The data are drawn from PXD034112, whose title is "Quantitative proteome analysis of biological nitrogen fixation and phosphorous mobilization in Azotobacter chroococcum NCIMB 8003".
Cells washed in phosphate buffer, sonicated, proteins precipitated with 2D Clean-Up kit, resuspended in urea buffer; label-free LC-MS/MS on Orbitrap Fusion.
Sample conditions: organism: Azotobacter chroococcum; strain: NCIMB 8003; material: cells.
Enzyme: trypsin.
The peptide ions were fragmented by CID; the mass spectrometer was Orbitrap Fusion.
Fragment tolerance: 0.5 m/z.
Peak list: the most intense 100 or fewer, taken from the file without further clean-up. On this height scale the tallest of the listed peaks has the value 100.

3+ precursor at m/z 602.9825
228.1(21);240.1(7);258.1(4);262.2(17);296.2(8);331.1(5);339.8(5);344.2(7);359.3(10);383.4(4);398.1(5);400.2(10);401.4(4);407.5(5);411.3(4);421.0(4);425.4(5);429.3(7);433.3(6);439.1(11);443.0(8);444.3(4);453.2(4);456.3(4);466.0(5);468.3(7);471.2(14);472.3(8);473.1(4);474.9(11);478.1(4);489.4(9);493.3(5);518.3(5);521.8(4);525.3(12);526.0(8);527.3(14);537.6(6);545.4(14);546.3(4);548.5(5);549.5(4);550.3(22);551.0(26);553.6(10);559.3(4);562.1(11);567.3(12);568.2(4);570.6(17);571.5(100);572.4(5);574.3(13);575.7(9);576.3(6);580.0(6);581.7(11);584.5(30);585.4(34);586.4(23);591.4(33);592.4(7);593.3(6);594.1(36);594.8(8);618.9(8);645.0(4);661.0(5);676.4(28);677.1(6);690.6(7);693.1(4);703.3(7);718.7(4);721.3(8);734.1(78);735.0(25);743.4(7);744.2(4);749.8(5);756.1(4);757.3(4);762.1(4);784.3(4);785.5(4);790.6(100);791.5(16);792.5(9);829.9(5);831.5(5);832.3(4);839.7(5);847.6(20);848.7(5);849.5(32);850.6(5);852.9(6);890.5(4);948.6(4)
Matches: {"LNIDDNQETPAKHGVR": "firm, 99%"}
PTMs: none | Error: +13.1 ppm | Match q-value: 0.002 | Precursor neutral mass: 1805.926 Da | Residues whose order the peaks leave open: D5-K12, H13-R16
Ions assigned: 790.6 (y14(2+)); 734.1 (y13(2+)); 676.4 (y12(2+)); 228.1 (b2); 847.6 (y15(2+)); 562.1 (y10(2+) or b10-18(2+)); 468.3 (y4); 456.3 (b4)